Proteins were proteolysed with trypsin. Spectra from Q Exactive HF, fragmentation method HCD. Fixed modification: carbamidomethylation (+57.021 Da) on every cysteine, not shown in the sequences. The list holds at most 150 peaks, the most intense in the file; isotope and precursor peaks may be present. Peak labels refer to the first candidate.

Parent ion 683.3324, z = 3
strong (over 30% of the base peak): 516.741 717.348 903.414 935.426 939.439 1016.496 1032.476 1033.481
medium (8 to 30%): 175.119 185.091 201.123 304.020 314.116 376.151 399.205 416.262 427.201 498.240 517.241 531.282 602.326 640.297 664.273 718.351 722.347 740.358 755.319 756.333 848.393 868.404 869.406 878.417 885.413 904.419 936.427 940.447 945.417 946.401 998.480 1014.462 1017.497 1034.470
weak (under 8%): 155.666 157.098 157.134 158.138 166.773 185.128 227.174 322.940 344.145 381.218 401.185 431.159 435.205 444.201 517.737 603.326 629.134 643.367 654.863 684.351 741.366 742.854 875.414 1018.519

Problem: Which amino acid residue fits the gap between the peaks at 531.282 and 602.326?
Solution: Subtraction gives 71.044, which matches the residue mass of alanine (A) (71.037).

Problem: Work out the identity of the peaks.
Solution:
175.119,y1+ +R
416.262,y3+ +QI
531.282,y4+ +D
602.326,y5+ +A
717.348,y6+ +D
848.393,y7+ +M
935.426,y8+ +S
1032.476,y9+ +P
516.741,y9++
740.358,b6+
903.414,b7+ +Y
1016.496,b8+ +L
1014.462,y9-H2O+
722.347,b6-H2O+
885.413,b7-H2O+
998.480,b8-H2O+
157.098,PS-CO internal
185.091,PS internal
431.159,PSMD internal
517.241,y9++ 13C
603.326,y5+ 13C
718.351,y6+ 13C
741.366,b6+ 13C
904.419,b7+ 13C
936.427,y8+ 13C
1017.497,b8+ 13C
1033.481,y9+ 13C

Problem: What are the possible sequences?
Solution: KFETFSYLPSMDADQIR (prob. 99%)

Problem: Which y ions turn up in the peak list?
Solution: y1, y3, y4, y5, y6, y7, y8 and y9.

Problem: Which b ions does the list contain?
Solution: b6, b7 and b8.

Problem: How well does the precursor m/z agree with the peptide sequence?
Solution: Compared with the calculated m/z (683.3313), the error amounts to +1.6 ppm.

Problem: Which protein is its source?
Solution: Ribulose bisphosphate carboxylase small subunit (cbbS, A0A9E4N538, Candidatus Thiodiazotropha), residues 18 to 34.